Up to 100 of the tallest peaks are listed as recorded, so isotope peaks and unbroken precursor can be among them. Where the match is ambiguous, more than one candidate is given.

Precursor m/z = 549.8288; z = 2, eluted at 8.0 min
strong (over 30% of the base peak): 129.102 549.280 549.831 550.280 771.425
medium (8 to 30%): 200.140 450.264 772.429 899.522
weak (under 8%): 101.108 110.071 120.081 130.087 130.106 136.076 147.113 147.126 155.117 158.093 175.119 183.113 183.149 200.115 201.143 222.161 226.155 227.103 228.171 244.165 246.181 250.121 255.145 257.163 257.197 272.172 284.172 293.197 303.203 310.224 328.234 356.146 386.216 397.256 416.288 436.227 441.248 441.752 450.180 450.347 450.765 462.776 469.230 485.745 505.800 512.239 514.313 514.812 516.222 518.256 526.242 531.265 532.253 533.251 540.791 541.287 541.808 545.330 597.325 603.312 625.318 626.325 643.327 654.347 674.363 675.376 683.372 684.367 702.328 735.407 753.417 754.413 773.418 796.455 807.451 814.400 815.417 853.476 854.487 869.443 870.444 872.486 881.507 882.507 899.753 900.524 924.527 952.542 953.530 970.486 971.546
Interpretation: AKKPEEIGVK
Posterior probability: 0.99
Elemental formula: C49H87N13O15; Precursor mass error: -1.3 ppm; Backbone bonds with an ion: 8 of 9; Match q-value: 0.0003; Organism: Cellulophaga lytica; Order taken from the database: P4-E5
Assigned peaks: 101.108 [imm K], 129.102 [y1-H2O], 130.087 [y1-NH3], 130.106 [y1-H2O+i], 147.113 [y1], 183.113 [b2-NH3], 200.140 [b2], 201.143 [b2+i], 226.155 [internal KP], 227.103 [internal PE], 228.171 [y2-H2O], 246.181 [y2], 257.197 [internal KK], 303.203 [y3], 310.224 [b3-H2O], 328.234 [b3], 356.146 [internal PEE], 386.216 [y7²⁺], 416.288 [y4], 441.752 [y8-NH3²⁺], 450.264 [y8²⁺], 450.765 [y8²⁺+i], 469.230 [internal PEEI], 505.800 [y9-NH3²⁺], 514.313 [y9²⁺], 514.812 [y9²⁺+i], 545.330 [y5], 549.831 [prec²⁺], 625.318 [internal PEEIGV], 626.325 [internal PEEIGV+i], 683.372 [b6], 753.417 [y7-H2O], 754.413 [y7-H2O+i], 771.425 [y7], 772.429 [y7+i], 796.455 [b7], 853.476 [b8], 881.507 [y8-H2O], 882.507 [y8-H2O+i], 899.522 [y8], 900.524 [y8+i], 952.542 [b9]

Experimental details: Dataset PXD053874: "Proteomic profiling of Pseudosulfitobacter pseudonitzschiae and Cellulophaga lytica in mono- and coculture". Organisms in this study: Cellulophaga lytica and Pseudosulfitobacter pseudonitzschiae. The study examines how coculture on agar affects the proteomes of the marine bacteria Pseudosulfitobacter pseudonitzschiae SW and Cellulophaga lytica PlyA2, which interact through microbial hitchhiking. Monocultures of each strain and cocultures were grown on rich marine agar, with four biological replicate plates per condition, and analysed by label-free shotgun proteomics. The sample: material: cells from agar colonies; medium: RMAR agar (1.2% agar). The sample was digested using trypsin. The instrument in this experiment was Orbitrap Exploris 480; ions were fragmented by HCD.